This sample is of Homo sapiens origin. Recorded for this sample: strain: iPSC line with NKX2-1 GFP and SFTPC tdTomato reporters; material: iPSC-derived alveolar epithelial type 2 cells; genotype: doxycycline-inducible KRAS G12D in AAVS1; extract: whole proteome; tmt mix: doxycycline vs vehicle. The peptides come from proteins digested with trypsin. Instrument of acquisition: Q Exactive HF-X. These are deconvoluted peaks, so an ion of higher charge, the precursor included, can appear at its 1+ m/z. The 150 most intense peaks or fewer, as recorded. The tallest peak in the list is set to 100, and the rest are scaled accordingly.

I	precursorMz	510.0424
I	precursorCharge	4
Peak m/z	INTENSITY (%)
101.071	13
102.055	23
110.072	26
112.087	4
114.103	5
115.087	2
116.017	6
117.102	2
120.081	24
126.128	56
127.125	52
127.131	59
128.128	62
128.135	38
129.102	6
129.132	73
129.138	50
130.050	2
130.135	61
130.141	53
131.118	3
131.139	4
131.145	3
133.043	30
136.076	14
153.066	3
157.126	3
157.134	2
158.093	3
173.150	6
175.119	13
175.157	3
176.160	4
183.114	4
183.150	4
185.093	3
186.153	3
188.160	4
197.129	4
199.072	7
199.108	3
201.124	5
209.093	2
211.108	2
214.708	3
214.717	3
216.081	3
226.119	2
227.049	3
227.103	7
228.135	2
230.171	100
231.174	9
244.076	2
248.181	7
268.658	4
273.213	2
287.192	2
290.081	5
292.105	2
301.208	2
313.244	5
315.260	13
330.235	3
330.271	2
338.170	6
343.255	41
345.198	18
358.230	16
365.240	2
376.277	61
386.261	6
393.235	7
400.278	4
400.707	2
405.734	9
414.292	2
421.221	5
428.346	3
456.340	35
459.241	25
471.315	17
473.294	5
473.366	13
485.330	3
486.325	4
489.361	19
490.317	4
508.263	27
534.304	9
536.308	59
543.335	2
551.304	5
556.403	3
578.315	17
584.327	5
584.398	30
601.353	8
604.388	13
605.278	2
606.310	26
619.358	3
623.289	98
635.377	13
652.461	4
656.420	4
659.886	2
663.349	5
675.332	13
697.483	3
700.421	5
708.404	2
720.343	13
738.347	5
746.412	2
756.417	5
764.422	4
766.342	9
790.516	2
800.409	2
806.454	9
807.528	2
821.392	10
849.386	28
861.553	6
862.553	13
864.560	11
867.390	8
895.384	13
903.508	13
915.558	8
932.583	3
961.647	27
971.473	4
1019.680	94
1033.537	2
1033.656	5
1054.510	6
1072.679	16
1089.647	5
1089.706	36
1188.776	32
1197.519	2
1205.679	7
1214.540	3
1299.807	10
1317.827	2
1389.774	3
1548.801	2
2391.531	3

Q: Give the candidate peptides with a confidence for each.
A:
  [+229.1629]-YDDPEVQK[+229.1629]DIK[+229.1629] (confidence 99%)

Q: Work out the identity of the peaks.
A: 101.071: imm Q; 102.055: imm E; 126.128: tag reporter; 127.125: tag reporter; 127.131: tag reporter; 128.128: tag reporter; 128.135: tag reporter; 129.132: tag reporter; 129.138: tag reporter; 130.135: tag reporter; 130.141: tag reporter; 131.139: tag reporter; 131.145: tag reporter; 136.076: imm Y; 230.171: whole tag; 231.174: whole tag iso1; 365.240: a(1); 376.277: y(1); 393.235: b(1); 489.361: y(2); 508.263: b(2); 601.353: int QK[+229.1629]D; 604.388: y(3); 605.278: b(3)-H2O; 623.289: b(3); 700.421: int VQK[+229.1629]D; 720.343: b(4); 821.392: a(5); 849.386: b(5); 961.647: y(4); 1072.679: y(5)-NH3; 1089.706: y(5); 1188.776: y(6); 1299.807: y(7)-H2O; 1317.827: y(7); 1548.801: b(9)

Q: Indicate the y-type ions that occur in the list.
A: y1, y2, y3, y4, y5, y6 and y7.

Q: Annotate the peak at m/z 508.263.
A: The peak at m/z 508.263 comes from b(2), that is, the first 2 residues (YD), charge 1+.